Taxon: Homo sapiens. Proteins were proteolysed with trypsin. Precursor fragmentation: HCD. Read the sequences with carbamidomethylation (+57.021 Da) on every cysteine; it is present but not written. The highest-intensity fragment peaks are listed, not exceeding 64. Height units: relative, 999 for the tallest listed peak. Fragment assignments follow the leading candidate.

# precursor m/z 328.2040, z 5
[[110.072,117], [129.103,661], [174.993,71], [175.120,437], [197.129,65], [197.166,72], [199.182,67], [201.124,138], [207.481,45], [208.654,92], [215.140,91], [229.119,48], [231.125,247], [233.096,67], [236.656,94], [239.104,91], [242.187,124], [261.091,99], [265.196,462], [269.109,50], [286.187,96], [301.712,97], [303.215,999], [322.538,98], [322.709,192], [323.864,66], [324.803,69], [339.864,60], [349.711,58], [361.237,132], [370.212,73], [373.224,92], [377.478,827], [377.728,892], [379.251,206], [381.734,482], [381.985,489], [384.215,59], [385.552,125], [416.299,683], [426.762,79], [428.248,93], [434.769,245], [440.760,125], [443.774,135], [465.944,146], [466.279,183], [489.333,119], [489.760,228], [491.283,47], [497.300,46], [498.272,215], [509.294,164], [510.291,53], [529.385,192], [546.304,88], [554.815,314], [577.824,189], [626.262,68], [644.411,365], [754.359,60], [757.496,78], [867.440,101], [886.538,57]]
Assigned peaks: 110.072 (Imm-H), 175.120 (y1), 201.124 (internal ID-CO), 207.481 (b5 3+), 208.654 (y3 2+), 229.119 (internal ID), 233.096 (internal ME-CO), 242.187 (b2), 261.091 (internal ME), 265.196 (y4 2+), 269.109 (internal HM), 286.187 (y2-NH3), 301.712 (b5-H2O 2+), 303.215 (y2), 322.709 (y5 2+), 324.803 (precursor-NH3 5+), 339.864 (y8 3+), 370.212 (b9 3+), 379.251 (y6 2+), 385.552 (y9 3+), 416.299 (y3), 428.248 (y10 3+), 434.769 (y7-H2O 2+), 440.760 (b7 2+), 443.774 (y7 2+), 465.944 (y11 3+), 466.279 (y11 3+ isotope), 497.300 (b8 2+), 509.294 (y8 2+), 510.291 (internal IKHM), 529.385 (y4), 546.304 (b9-NH3 2+), 554.815 (b9 2+), 577.824 (y9 2+), 644.411 (y5), 757.496 (y6), 886.538 (y7)
Interpretation: IKIKHMEIDIIKR
Match confidence: 99%
Mods: none; Molecular formula: C74H133N21O18S; Calculated monoisotopic mass: 1635.9858 Da; Mass error: -1.3 ppm; Share of listed intensity explained: 55%; Backbone bonds with an ion: 11 of 12; Protein's organism: Homo sapiens; Neutral mass: 1635.984 Da; Residues whose order the peaks leave open: I1-K2